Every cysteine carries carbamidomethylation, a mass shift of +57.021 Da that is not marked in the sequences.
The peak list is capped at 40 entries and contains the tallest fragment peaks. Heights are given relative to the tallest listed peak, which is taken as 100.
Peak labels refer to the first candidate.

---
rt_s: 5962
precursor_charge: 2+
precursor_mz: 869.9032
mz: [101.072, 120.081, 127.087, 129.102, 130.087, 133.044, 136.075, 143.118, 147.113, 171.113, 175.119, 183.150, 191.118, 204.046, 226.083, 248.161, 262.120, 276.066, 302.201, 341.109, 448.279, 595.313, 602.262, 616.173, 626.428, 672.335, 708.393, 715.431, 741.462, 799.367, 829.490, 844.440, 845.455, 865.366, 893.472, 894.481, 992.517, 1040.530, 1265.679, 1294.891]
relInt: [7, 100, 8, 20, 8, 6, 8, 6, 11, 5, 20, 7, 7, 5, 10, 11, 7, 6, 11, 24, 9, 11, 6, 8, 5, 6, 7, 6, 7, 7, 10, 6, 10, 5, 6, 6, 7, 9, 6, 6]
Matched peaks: y1-H2O (129.102), y1-NH3 (130.087), immonium C(cam) (133.044), y1 (147.113), b2-H2O (226.083), y2 (248.161), b3-H2O (341.109), y4 (448.279), y5 (595.313), b5-H2O (616.173), y6 (708.393), y7-CH4SO (715.431), y8 (893.472), y8 iso1 (894.481)
Likeliest peptide: ENDCDLVNAIM(ox)SLTK (0.90)
Formula: C70H119N19O28S2; Precursor mass error: +0.3 ppm; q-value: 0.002; Neutral mass: 1737.792 Da

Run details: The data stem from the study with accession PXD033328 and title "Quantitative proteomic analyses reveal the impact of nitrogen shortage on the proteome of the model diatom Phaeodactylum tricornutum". Sample origin: Phaeodactylum tricornutum. Experimental condition: strain: Pt1 CCMP2561; material: cells; time: 7 days. Proteolysis was carried out with trypsin. The instrument in this experiment was Q Exactive HF; ions were fragmented by HCD.